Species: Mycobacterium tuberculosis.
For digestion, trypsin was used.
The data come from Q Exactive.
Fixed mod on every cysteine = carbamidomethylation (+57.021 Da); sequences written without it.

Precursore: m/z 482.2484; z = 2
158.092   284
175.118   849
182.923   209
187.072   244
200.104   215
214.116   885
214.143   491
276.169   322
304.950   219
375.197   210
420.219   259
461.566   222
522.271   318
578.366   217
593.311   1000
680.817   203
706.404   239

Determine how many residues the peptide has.
Its length is 9 residues.

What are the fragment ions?
175.118: y1 +R, 375.197: y3 +AE, 522.271: y4 +F, 593.311: y5 +A, 187.072: b2 +EG, 158.092: y1-NH3

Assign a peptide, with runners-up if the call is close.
{"EGAIAFAER": "99%"}

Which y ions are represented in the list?
y1, y3, y4 and y5.

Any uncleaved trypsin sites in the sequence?
No missed sites.

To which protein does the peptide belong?
Enoyl-CoA hydratase EchA1 (echA1, A0A2I7W2W8), residues 246 to 254.

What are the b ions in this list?
b2.